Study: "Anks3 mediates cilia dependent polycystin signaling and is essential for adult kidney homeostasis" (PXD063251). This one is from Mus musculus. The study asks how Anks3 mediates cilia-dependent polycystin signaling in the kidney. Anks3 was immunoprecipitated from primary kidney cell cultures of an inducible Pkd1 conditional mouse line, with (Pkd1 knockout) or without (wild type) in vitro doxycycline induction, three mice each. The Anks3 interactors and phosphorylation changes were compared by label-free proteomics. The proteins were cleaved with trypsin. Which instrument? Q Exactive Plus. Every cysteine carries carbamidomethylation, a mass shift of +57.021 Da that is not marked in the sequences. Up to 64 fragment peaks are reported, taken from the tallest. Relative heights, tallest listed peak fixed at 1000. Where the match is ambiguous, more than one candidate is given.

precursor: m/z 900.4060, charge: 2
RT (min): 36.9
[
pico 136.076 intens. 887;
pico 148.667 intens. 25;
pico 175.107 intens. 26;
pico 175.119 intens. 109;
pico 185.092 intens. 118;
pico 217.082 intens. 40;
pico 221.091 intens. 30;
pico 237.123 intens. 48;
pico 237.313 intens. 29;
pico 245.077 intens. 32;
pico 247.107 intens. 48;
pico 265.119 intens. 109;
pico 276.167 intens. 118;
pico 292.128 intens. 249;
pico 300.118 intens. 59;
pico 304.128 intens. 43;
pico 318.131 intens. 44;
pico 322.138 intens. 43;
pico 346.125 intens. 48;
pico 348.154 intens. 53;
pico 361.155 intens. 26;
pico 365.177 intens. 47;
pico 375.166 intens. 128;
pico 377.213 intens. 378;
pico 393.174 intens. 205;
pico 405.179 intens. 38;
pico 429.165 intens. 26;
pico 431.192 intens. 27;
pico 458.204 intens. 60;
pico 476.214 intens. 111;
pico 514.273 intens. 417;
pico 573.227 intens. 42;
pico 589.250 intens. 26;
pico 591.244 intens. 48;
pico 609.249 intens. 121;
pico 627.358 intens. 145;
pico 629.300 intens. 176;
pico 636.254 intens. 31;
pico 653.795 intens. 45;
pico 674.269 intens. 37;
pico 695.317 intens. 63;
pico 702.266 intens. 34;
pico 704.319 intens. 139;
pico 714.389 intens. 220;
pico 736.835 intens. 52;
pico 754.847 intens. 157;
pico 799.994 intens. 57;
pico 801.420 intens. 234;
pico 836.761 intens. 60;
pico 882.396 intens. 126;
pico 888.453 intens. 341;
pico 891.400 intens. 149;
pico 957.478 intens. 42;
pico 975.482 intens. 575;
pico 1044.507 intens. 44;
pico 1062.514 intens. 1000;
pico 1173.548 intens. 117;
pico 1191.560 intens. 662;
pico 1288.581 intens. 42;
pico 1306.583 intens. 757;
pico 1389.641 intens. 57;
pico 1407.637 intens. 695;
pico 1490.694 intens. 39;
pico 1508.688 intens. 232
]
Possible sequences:
* AGYTTDESSSSSLHTTR	99%
Mods: none
Monoisotopic mass: 1798.7969 Da
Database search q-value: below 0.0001
Protein: RNA-binding protein FXR2 (Fxr2, Q9WVR4)
Protein positions: 409-425
Taxon: Mus musculus
Neutral mass: 1798.797 Da
Stretches of unproven order: A1-Y3
Fragment assignments:
* 136.076 = Y immonium
* 175.119 = y1+
* 217.082 = internal-TD
* 221.091 = internal-GY
* 237.123 = internal-YT-CO
* 245.077 = internal-DE
* 247.107 = internal-YT-H2O
* 265.119 = internal-YT
* 276.167 = y2+
* 292.128 = b3+
* 300.118 = internal-TTD-H2O
* 304.128 = internal-GYT-H2O
* 318.131 = internal-TTD
* 322.138 = internal-GYT
* 346.125 = internal-TDE
* 375.166 = b4-H2O+
* 377.213 = y3+
* 393.174 = b4+
* 476.214 = b5-H2O+
* 514.273 = y4+
* 591.244 = b6-H2O+
* 609.249 = b6+
* 627.358 = y5+
* 653.795 = y12++
* 695.317 = y13-H2O++
* 704.319 = y13++
* 714.389 = y6+
* 754.847 = y14++
* 801.420 = y7+
* 888.453 = y8+
* 891.400 = precursor-H2O++
* 957.478 = y9-H2O+
* 975.482 = y9+
* 1044.507 = y10-H2O+
* 1062.514 = y10+
* 1173.548 = y11-H2O+
* 1191.560 = y11+
* 1288.581 = y12-H2O+
* 1306.583 = y12+
* 1389.641 = y13-H2O+
* 1407.637 = y13+
* 1508.688 = y14+